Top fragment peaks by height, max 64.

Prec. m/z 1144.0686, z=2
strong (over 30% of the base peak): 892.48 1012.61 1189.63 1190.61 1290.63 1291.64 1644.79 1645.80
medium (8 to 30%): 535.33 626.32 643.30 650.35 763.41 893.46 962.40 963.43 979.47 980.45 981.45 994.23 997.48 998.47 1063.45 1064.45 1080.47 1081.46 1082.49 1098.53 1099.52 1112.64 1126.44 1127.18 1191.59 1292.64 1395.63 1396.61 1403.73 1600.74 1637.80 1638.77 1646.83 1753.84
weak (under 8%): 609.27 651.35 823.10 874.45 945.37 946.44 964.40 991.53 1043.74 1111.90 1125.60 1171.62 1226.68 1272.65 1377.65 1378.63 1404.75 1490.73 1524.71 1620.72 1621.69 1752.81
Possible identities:
* SNVNNNPGSITPTVELN[Deamidated]GLAM[Oxidation]K (98%)
Mods: deamidation on N17 and oxidation on M21; Matched intensity: 77%; Backbone bonds with an ion: 12 of 21; Measured neutral mass: 2286.123 Da; Residues whose order the peaks leave open: S1-N2, P7-G8, P12-T13, G18-K22
Explained peaks:
535.33 → y5
626.32 → b6-NH3
643.30 → b6
650.35 → y6
651.35 → y6 isotope
763.41 → y7
823.10 → y16^2
874.45 → y8-H2O
892.48 → y8
893.46 → y8 isotope
979.47 → b10-H2O
980.45 → b10-NH3
981.45 → b10-NH3 isotope
991.53 → y9
994.23 → y19^2
997.48 → b10
998.47 → b10 isotope
1043.74 → y20^2
1080.47 → b11-H2O
1081.46 → b11-NH3
1082.49 → b11-NH3 isotope
1098.53 → b11
1099.52 → b11 isotope
1171.62 → y11-H2O
1189.63 → y11
1190.61 → y11 isotope
1272.65 → y12-H2O
1290.63 → y12
1291.64 → y12 isotope
1377.65 → b14-H2O
1378.63 → b14-NH3
1395.63 → b14
1396.61 → b14 isotope
1403.73 → y13
1404.75 → y13 isotope
1490.73 → y14
1524.71 → b15
1620.72 → b16-NH3
1621.69 → b16-NH3 isotope
1637.80 → b16
1638.77 → b16 isotope
1644.79 → y16
1645.80 → y16 isotope
1752.81 → b17
1753.84 → b17 isotope

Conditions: The instrument was Orbitrap Fusion ETD, and the fragmentation method was CID. The fragment scans are low resolution (about ±0.5 m/z). The peptides are synthetic standards.